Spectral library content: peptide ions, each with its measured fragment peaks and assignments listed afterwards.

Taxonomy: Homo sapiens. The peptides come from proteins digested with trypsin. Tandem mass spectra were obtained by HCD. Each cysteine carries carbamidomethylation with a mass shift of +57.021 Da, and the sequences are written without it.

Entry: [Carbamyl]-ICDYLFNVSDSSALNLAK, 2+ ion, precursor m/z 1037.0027
147.114 8 y1
148.190 3
157.097 5 b1
170.584 2
183.149 4
218.152 6 y2
234.009 3
242.078 5
276.065 48 internal CD
313.187 5
317.128 17 b2
328.111 3
331.127 14
331.234 7 y3
341.146 6
357.250 5
389.150 8
411.134 6
432.154 90 b3
439.129 29 internal CDY
445.277 24 y4
506.209 5
527.202 4
552.215 9 internal CDYL
558.363 17 y5
567.225 20 a4
595.218 66 b4
629.397 6 y6
708.302 36 b5
716.432 7 y7
801.454 7
803.466 25 y8
855.370 5 b6
918.488 23 y9
1005.521 100 y10
1068.474 19 b8
1104.599 30 y11
1138.777 6
1201.597 15 y12-NH3
1202.618 8
1218.635 61 y12
1348.681 8 y13-NH3
1365.711 82 y13
1367.697 16
1478.771 25 y14
1479.806 8
Estimated confidence: secure